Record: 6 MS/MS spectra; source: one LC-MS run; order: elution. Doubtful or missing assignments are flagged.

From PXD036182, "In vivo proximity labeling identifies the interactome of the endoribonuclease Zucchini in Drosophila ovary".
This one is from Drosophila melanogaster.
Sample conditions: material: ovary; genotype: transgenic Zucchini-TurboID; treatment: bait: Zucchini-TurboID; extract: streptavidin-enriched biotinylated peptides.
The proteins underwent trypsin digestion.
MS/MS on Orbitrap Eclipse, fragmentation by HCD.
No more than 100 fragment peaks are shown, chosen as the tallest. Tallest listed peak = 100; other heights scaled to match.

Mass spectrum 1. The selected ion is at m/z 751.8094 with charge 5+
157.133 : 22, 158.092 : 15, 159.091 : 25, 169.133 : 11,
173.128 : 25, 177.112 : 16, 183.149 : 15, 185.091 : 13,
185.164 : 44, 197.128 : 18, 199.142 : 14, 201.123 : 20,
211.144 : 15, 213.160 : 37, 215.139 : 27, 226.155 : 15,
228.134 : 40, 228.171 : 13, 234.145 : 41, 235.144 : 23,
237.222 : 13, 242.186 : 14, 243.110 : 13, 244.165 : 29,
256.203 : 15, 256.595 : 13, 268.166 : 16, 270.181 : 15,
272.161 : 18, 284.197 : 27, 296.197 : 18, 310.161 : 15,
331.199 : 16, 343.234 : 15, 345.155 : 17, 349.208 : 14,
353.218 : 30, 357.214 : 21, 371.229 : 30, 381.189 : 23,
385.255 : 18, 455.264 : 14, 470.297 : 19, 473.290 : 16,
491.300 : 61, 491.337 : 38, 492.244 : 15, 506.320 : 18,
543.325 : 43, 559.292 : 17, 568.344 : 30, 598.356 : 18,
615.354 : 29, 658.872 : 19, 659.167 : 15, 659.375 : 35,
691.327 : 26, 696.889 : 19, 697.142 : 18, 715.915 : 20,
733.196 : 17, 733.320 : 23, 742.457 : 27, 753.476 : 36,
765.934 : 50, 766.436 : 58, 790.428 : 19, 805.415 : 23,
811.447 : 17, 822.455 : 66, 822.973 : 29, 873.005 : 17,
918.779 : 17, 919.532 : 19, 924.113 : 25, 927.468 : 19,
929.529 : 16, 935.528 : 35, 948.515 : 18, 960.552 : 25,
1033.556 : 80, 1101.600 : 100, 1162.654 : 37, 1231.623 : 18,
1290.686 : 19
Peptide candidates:
#1 IVATNKYAVSAGVAWSMFDVLTLSKPQGYLPTLGR picked at isotope +1 | highly likely
Fragment annotation: y1-NH3 158.092; imm W 159.091; a2 185.164; b2 213.160; internal-AGV 228.134; a3 256.203; internal-VAT 272.161; b3 284.197; internal-AWS 345.155; y5 543.325; internal-PQGYL 559.292; y11(2+) 615.354; y12(2+) 658.872; y12(2+) isotope 659.375; y14(2+) 765.934; y14(2+) isotope 766.436; y17(2+) 929.529; b9 960.552; y10 1101.600

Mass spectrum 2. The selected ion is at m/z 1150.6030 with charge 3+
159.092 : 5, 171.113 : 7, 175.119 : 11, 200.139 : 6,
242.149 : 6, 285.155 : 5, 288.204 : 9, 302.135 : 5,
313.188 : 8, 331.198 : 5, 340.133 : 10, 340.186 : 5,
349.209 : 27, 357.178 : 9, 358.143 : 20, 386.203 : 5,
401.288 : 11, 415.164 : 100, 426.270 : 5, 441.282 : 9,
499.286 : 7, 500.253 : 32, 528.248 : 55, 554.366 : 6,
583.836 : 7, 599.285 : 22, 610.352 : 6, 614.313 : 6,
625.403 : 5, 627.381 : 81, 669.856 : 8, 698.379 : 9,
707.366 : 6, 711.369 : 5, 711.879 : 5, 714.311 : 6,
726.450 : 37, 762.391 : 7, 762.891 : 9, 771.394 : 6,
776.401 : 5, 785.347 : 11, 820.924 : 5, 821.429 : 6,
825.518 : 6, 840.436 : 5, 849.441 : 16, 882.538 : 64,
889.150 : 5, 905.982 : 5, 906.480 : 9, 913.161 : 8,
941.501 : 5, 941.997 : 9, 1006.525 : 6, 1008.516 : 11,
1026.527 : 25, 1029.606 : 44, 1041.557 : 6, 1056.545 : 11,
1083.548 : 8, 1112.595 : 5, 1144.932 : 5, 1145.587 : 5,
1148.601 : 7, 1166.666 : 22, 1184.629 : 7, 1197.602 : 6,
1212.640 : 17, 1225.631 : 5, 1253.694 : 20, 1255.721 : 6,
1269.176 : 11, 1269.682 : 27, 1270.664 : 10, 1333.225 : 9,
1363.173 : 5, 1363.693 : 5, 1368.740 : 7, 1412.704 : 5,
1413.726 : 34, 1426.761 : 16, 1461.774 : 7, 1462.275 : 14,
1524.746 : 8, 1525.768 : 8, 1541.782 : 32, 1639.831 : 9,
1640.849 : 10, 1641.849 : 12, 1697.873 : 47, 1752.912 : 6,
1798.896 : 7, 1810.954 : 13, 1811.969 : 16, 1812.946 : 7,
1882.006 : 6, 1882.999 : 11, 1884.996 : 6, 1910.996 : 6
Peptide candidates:
#1 C[Pyro-carbamidomethyl]TLGIADAKLGAAITEAIGVQC[Carbamidomethyl]SHFGVVPEILR | more likely than not
Fragment annotation: internal-LG 171.113; y1 175.119; internal-AK 200.139; internal-GIA 242.149; internal-GVQ 285.155; y2 288.204; internal-TEA 302.135; internal-LGAA 313.188; b3-H2O 340.133; internal-PEI 340.186; internal-GIAD 357.178; b3 358.143; internal-ADAK 386.203; y3 401.288; b4 415.164; a5 500.253; b5 528.248; y10(2+) 583.836; b6 599.285; y5-NH3 610.352; y5 627.381; b14(2+) 669.856; y12(2+) 707.366; b15-H2O(2+) 711.369; b7 714.311; y6 726.450; y13-H2O(2+) 762.391; y13-H2O(2+) isotope 762.891; y13(2+) 771.394; b8 785.347; y14(2+) 820.924; y14(2+) isotope 821.429; y7 825.518; y15-H2O(2+) 840.436; y15(2+) 849.441; y8 882.538; y16(2+) 905.982; y16(2+) isotope 906.480; y17(2+) 941.501; y17(2+) isotope 941.997; b10-H2O 1008.516; b10 1026.527; y9 1029.606; y19(2+) 1056.545; b11 1083.548; prec-NH3(3+) 1144.932; y21(2+) 1148.601; y10 1166.666; y23(2+) 1212.640; b13 1225.631; y11 1253.694; y24(2+) 1269.176; y24(2+) isotope 1269.682; y25(2+) 1333.225; y26(2+) 1368.740; y12 1413.726; y28(2+) 1461.774; y28(2+) isotope 1462.275; y13-NH3 1524.746; y13 1541.782; b17 1639.831; y14 1640.849; y14 isotope 1641.849; y15 1697.873; b18 1752.912; y16 1810.954; y16 isotope 1811.969; y17 1882.006; y17 isotope 1882.999

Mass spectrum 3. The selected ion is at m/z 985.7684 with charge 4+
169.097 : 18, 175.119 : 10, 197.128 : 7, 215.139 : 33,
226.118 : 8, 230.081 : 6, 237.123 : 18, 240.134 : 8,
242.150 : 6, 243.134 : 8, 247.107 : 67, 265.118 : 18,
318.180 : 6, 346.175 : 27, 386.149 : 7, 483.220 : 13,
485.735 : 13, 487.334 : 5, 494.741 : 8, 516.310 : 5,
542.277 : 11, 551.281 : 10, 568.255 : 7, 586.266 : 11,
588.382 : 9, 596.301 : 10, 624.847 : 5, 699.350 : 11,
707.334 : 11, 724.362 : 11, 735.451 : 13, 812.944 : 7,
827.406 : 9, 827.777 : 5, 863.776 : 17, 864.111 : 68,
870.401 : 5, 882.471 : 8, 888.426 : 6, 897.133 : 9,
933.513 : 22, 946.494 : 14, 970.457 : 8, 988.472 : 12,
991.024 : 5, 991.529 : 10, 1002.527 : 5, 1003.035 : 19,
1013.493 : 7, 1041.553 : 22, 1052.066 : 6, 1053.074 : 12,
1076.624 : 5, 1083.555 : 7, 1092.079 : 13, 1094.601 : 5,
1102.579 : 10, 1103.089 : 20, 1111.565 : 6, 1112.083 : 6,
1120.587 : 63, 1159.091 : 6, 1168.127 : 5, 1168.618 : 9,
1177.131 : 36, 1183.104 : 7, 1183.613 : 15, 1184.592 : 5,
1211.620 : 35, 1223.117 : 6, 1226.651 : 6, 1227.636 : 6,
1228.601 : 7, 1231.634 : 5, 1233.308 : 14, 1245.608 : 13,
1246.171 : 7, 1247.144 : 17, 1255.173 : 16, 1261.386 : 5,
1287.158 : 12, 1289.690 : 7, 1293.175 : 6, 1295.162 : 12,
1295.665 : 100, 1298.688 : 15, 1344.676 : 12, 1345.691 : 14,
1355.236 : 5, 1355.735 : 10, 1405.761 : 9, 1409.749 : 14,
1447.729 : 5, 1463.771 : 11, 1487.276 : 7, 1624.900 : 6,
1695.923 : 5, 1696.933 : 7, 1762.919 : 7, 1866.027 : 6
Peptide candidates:
#1 EIPAANELQYTLSGVIGTTDGIASKMTTNNIFTIAKR picked at isotope +1 | highly likely
Fragment annotation: y1 175.119; a2 215.139; internal-PAA 240.134; internal-GIA 242.150; b2 243.134; internal-PAANE 483.220; y4 487.334; y5 588.382; b6 596.301; b7-H2O 707.334; y6 735.451; y14(2+) 812.944; y17(2+) 933.513; y18(2+) 991.024; y18(2+) isotope 991.529; y19(2+) 1041.553; y9 1076.624; y20-NH3(2+) 1083.555; y20(2+) 1092.079; y21-NH3(2+) 1112.083; y21(2+) 1120.587; y22-H2O(2+) 1168.127; y22-NH3(2+) 1168.618; y22(2+) 1177.131; y23(2+) 1226.651; y24-H2O(2+) 1246.171; y24(2+) 1255.173; y25-H2O(2+) 1289.690; y25(2+) 1298.688; y26(2+) 1355.236; y26(2+) isotope 1355.735; y27(2+) 1405.761; y12 1409.749; y28(2+) 1487.276; y14 1624.900; y15 1695.923; y15 isotope 1696.933; y17 1866.027

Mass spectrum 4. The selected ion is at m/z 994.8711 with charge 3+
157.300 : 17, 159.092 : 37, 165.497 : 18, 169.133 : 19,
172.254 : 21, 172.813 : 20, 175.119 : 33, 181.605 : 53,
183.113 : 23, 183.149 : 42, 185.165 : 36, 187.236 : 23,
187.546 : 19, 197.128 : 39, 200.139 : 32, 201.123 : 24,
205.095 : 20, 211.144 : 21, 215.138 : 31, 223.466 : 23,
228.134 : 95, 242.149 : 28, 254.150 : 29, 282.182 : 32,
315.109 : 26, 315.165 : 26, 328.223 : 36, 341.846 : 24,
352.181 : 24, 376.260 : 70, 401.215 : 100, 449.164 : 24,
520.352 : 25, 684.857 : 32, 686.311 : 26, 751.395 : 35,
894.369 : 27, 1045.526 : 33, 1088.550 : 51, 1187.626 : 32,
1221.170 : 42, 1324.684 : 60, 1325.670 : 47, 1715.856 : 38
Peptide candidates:
#1 INLNSVTLANLLEYVHVSTGLTLDPER picked at isotope +1 | highly likely
Fragment annotation: y1 175.119; a2 200.139; b2 228.134; y5(2+) 315.165; internal-LTL 328.223; y3 401.215; y10 1088.550; y11 1187.626; y12 1324.684; y15 1715.856

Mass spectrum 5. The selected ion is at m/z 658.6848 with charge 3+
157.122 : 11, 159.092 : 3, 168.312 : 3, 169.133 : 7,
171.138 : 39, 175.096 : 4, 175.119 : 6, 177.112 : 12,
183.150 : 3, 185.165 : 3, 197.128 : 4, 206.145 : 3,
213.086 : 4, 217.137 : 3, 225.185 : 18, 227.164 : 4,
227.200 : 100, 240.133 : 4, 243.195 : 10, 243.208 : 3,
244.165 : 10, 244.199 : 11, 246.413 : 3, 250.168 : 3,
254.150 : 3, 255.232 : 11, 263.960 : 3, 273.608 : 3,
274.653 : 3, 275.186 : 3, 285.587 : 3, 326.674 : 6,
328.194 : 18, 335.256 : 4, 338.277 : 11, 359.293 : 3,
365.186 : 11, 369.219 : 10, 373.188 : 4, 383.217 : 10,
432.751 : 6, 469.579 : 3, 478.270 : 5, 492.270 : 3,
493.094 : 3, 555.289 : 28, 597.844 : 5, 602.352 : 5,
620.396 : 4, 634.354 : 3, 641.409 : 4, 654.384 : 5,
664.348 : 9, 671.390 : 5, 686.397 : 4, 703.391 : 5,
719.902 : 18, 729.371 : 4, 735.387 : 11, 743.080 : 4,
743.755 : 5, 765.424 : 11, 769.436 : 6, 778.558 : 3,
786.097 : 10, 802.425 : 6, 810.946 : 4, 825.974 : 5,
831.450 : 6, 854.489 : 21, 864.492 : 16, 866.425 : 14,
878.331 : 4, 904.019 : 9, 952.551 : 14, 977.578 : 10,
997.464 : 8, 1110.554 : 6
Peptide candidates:
#1 [Carbamidomethyl]-KPTGNPLVLMMAWLM[Oxidation]AK | about even
#2 K[Carbamidomethyl]PTGNPLVLMMAWLM[Oxidation]AK | less likely
Same sequence; the site is what is uncertain.
Fragment annotation for the leading candidate: imm W 159.092; b6(2+) 326.674; y3 365.186; b7(2+) 383.217; b8(2+) 432.751; y4 478.270; b5 555.289; y5 664.348; y6-CH4SO 671.390; y6 735.387; b7 765.424; y7-CH4SO 802.425; b8 864.492; y7 866.425; b9 977.578; y8 997.464; y9 1110.554

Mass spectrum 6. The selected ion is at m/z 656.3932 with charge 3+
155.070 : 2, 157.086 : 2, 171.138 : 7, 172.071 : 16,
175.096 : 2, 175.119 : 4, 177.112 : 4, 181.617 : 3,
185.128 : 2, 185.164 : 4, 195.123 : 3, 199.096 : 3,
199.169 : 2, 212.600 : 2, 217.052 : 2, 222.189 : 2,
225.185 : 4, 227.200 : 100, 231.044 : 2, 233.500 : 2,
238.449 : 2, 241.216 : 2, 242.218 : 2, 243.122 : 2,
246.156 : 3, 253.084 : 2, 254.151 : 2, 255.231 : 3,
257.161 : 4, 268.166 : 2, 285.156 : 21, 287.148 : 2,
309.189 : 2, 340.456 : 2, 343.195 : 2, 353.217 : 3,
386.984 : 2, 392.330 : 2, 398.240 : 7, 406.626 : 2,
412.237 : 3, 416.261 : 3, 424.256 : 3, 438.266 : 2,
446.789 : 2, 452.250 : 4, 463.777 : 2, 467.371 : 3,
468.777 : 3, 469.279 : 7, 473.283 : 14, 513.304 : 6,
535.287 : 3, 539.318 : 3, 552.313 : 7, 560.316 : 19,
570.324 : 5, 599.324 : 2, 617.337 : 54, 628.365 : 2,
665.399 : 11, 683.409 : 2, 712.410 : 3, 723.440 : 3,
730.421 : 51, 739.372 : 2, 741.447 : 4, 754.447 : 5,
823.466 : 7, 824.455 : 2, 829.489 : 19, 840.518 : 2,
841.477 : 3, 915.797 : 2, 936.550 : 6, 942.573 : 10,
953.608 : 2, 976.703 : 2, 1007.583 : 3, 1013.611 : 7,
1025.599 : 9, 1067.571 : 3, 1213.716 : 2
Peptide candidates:
#1 [Carbamidomethyl]-GGILATIASLALVIGSGAVAR | more likely than not
Fragment annotation: b2 172.071; y1 175.119; internal-LA 185.128; y2 246.156; a3 257.161; b3 285.156; internal-ASLA 343.195; b4 398.240; y4 416.261; b5 469.279; y5 473.283; b6-H2O 552.313; y6 560.316; b6 570.324; y7-H2O 599.324; y7 617.337; b7-H2O 665.399; b7 683.409; y8-H2O 712.410; y8 730.421; b8 754.447; b9-H2O 823.466; y9 829.489; b9 841.477; b10-H2O 936.550; y10 942.573; b11-H2O 1007.583; y11 1013.611; b11 1025.599; y13 1213.716